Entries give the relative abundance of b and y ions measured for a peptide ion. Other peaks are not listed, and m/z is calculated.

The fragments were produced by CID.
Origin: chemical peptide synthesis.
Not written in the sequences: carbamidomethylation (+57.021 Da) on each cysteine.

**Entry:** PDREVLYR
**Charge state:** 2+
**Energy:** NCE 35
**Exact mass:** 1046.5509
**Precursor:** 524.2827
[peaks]
* 175.119:7 y1+
* 338.182:3 y2+
* 369.188:4 b3+
* 418.243:100 y6++
* 437.227:1 b7++
* 451.266:4 y3+
* 475.756:6 y7++
* 498.231:5 b4+
* 550.335:8 y4+
* 597.299:3 b5+
* 679.377:9 y5+
* 710.383:7 b6+
* 873.446:11 b7+

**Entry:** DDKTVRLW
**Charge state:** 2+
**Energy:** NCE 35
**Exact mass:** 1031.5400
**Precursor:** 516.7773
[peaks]
* 205.097:33 y1+
* 230.606:2 b4++
* 231.061:3 b2+
* 287.179:1 y4++
* 318.181:15 y2+
* 358.190:7 b6++
* 359.156:26 b3+
* 401.750:71 y6++
* 414.732:27 b7++
* 459.264:99 y7++
* 460.204:48 b4+
* 474.282:20 y3+
* 559.272:7 b5+
* 573.351:50 y4+
* 674.398:100 y5+
* 715.373:9 b6+
* 802.493:5 y6+
* 828.457:39 b7+

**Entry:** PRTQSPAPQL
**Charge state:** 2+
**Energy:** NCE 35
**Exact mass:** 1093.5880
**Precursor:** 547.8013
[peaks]
* 254.161:3 b2+
* 260.160:3 y2+
* 334.180:2 b6++
* 355.209:2 b3+
* 357.213:67 y3+
* 418.225:5 b8++
* 428.250:2 y4+
* 482.254:56 b9++
* 483.267:8 b4+
* 525.303:18 y5+
* 570.299:16 b5+
* 612.335:7 y6+
* 738.389:100 b7+
* 740.394:2 y7+
* 835.442:2 b8+
* 841.441:3 y8+

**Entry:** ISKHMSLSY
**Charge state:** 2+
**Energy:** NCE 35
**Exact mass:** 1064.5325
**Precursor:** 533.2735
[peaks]
* 182.081:35 y1+
* 201.123:17 b2+
* 269.113:78 y2+
* 329.218:6 b3+
* 342.679:3 b6++
* 369.168:1 y6++
* 382.197:7 y3+
* 399.221:14 b7++
* 433.215:74 y7++
* 442.737:100 b8++
* 466.277:8 b4+
* 469.229:15 y4+
* 476.731:68 y8++
* 597.318:42 b5+
* 600.270:10 y5+
* 684.350:36 b6+
* 737.329:26 y6+
* 797.434:68 b7+
* 865.424:31 y7+
* 884.466:29 b8+
* 952.456:25 y8+

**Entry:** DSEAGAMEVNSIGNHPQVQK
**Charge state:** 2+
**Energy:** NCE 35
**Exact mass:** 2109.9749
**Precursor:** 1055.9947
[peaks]
* 332.109:1 b3+
* 374.240:5 y3+
* 403.146:1 b4+
* 460.167:4 b5+
* 502.298:4 y4+
* 531.205:6 b6+
* 554.299:1 y10++
* 599.351:86 y5+
* 660.855:4 y12++
* 662.245:8 b7+
* 725.376:3 y13++
* 736.410:16 y6+
* 756.823:2 b15++
* 791.288:28 b8+
* 826.415:7 y15++
* 850.453:11 y7+
* 854.925:26 y16++
* 890.356:63 b9+
* 907.474:100 y8+
* 918.913:2 b18++
* 954.965:11 y18++
* 982.942:5 b19++
* 998.481:78 y19++
* 1004.399:9 b10+
* 1020.559:27 y9+
* 1091.431:8 b11+
* 1107.591:39 y10+
* 1204.515:24 b12+
* 1221.633:76 y11+
* 1261.536:3 b13+
* 1320.702:42 y12+
* 1375.579:3 b14+
* 1449.745:31 y13+
* 1512.638:55 b15+
* 1580.785:17 y14+
* 1609.691:2 b16+
* 1651.822:2 y15+
* 1708.844:5 y16+
* 1737.750:6 b17+
* 1836.818:11 b18+
* 1964.877:2 b19+

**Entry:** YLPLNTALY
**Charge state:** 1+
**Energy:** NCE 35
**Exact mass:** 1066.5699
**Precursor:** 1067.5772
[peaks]
* 487.292:1 b4+
* 581.293:2 y5+
* 601.334:3 b5+
* 702.382:7 b6+
* 773.419:41 b7+
* 791.430:100 y7+
* 886.503:55 b8+

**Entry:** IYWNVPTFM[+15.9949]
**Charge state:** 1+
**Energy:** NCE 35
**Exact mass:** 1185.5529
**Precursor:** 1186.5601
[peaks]
* 511.222:100 y4+
* 577.277:1 b4+
* 610.291:6 y5+
* 676.345:13 b5+
* 724.333:2 y6+
* 773.398:2 b6+
* 874.446:2 b7+
* 910.413:9 y7+
* 1021.514:34 b8+

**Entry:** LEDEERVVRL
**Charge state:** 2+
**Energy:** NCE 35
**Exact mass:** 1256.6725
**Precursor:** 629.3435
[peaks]
* 243.134:1 b2+
* 321.724:5 y5++
* 386.677:10 b6++
* 387.271:1 y3+
* 450.767:20 y7++
* 486.340:3 y4+
* 508.280:19 y8++
* 563.796:19 b9++
* 572.801:100 y9++
* 642.441:1 y5+
* 772.347:1 b6+
* 871.416:1 b7+
* 970.484:3 b8+

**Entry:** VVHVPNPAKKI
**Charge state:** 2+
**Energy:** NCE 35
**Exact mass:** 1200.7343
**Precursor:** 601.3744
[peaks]
* 199.144:4 b2+
* 260.197:14 y2+
* 336.203:39 b3+
* 372.214:2 b7++
* 384.242:4 y7++
* 388.292:4 y3+
* 407.732:10 b8++
* 433.777:3 y8++
* 435.271:38 b4+
* 459.329:2 y4+
* 471.780:6 b9++
* 502.306:92 y9++
* 532.324:1 b5+
* 535.827:64 b10++
* 551.840:25 y10++
* 556.382:41 y5+
* 646.367:6 b6+
* 767.477:100 y7+
* 814.457:13 b8+
* 866.546:20 y8+
* 942.552:29 b9+
* 1003.605:6 y9+

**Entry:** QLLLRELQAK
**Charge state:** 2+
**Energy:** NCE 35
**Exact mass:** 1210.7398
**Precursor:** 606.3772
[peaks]
* 218.150:21 y2+
* 242.150:7 b2+
* 346.208:7 y3+
* 355.234:14 b3+
* 459.293:21 y4+
* 485.806:14 y8++
* 497.806:14 b8++
* 533.324:29 b9++
* 542.348:14 y9++
* 588.335:100 y5+
* 744.436:14 y6+
* 753.462:29 b6+
* 857.520:29 y7+
* 866.546:36 b7+
* 970.604:36 y8+
* 994.604:50 b8+
* 1065.641:43 b9+
* 1083.688:21 y9+

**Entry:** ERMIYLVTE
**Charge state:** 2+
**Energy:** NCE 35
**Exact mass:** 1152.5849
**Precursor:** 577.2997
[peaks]
* 249.108:62 y2+
* 348.177:11 y3+
* 403.715:1 b6++
* 453.249:12 b7++
* 461.261:10 y4+
* 503.773:39 b8++
* 530.276:10 b4+
* 624.324:8 y5+
* 693.339:11 b5+
* 806.423:23 b6+
* 868.448:1 y7+
* 905.491:100 b7+
* 1006.539:17 b8+

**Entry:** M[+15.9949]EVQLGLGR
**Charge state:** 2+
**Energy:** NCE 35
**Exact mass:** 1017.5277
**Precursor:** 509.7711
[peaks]
* 175.119:5 y1+
* 201.627:17 y4++
* 232.140:33 y2+
* 277.085:29 b2+
* 345.224:17 y3+
* 371.732:5 y7++
* 376.154:69 b3+
* 402.246:86 y4+
* 436.253:5 y8++
* 515.330:36 y5+
* 617.296:31 b5+
* 643.389:100 y6+
* 674.318:7 b6+
* 742.457:67 y7+
* 787.402:24 b7+
* 844.423:5 b8+
* 871.500:7 y8+